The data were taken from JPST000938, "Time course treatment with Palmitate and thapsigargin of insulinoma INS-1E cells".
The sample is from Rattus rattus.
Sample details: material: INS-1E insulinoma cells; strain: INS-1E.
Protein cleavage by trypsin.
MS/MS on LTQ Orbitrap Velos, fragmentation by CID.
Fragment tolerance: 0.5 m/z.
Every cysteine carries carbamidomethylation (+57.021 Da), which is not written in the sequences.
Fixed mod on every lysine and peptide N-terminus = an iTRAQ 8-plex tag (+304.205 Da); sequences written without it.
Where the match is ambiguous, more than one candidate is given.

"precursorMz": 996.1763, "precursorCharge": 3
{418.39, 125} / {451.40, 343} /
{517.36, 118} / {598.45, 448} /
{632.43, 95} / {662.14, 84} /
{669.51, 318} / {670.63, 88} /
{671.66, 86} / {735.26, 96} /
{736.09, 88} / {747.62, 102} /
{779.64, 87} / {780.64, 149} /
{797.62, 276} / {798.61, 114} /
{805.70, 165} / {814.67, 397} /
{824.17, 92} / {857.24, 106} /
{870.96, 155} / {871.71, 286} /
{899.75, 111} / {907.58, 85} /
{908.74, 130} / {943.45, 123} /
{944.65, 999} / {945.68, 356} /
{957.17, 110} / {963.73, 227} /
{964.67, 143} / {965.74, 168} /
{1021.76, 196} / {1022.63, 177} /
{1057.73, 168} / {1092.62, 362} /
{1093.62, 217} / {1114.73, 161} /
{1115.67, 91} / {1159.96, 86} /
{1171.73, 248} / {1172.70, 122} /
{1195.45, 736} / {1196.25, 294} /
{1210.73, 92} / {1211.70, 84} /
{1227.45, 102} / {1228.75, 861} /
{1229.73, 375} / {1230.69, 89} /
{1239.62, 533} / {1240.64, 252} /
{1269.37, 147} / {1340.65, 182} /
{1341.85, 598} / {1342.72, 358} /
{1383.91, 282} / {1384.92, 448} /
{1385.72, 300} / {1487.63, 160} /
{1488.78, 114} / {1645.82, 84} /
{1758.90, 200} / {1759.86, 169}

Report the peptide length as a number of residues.
Peptide length = 23 residues.

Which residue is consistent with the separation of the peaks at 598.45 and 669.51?
The gap comes to 71.06. The residue that fits is alanine (A), residue mass 71.04.

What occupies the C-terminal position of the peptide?
Lysine, K.

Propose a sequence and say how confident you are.
1) IVDDCGGAFTM(+15.99)GTIGGGIFQAFK (0.99)

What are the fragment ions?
{"y5": 944.65, "y9": 1228.75, "b21++": 1195.45, "y10": 1341.85, "b9": 1239.62, "y2": 598.45, "b13-H2O++": 814.67, "y9 isotope": 1229.73, "b8": 1092.62, "y10 isotope": 1342.72, "y5 isotope": 945.68, "y1": 451.40, "y3": 669.51, "y4": 797.62, "b9 isotope": 1240.64, "y8": 1171.73, "b8 isotope": 1093.62, "b14": 1758.90, "b10": 1340.65, "b14 isotope": 1759.86, "b17++": 965.74, "y6": 1057.73, "y7": 1114.73, "b11": 1487.63, "b14-H2O++": 870.96, "b15++": 908.74, "b1": 418.39, "y8 isotope": 1172.70, "b2": 517.36, "b11 isotope": 1488.78, "y4 isotope": 798.61, "b4": 747.62, "b3": 632.43, "y13++": 824.17, "y9-H2O": 1210.73, "y7 isotope": 1115.67, "y3 isotope": 670.63, "b20++": 1159.96, "b5": 907.58, "y9-H2O isotope": 1211.70, "b13": 1645.82}

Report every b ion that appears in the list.
b1, b2, b3, b4, b5, b8, b9, b10, b11, b13, b14, b15, b17, b20 and b21.

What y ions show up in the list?
y1, y2, y3, y4, y5, y6, y7, y8, y9, y10 and y13.